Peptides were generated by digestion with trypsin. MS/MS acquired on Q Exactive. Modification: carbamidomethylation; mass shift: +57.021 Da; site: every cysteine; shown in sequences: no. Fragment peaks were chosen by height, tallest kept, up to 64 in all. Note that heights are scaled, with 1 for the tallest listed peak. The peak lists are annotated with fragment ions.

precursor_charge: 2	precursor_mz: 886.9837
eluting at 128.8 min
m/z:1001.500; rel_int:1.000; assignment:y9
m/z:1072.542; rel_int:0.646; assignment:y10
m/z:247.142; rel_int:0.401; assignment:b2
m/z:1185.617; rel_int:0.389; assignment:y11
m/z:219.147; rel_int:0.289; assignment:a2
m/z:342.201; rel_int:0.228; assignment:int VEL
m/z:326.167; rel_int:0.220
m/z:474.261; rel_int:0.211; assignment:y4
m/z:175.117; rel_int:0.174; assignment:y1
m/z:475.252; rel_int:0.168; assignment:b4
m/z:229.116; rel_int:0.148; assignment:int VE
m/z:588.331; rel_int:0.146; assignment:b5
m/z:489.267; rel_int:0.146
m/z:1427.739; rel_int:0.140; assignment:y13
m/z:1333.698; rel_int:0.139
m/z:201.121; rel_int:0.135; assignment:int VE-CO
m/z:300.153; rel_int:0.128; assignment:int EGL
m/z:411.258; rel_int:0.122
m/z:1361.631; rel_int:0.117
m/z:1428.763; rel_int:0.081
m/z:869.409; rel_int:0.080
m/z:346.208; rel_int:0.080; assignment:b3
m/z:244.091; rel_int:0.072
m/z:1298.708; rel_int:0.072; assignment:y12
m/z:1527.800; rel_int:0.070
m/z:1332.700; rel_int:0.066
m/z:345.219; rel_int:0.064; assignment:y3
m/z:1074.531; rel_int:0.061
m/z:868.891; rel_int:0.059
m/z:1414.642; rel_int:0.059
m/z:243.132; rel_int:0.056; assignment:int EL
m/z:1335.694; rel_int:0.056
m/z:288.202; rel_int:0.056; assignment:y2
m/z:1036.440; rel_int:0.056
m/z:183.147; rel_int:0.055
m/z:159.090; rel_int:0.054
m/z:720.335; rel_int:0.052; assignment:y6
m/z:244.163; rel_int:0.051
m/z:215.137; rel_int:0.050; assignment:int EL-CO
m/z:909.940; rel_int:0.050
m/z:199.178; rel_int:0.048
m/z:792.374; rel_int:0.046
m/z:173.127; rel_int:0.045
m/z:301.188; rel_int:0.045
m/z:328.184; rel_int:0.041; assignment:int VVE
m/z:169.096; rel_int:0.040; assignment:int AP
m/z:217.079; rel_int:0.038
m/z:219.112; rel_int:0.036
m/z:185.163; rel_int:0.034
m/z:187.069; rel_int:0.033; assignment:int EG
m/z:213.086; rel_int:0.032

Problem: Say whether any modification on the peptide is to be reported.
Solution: No reportable modification.

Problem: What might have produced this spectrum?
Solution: FVVELIAPIAMDEGLR - firm, 99%

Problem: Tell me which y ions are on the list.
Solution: y1, y2, y3, y4, y6, y9, y10, y11, y12 and y13.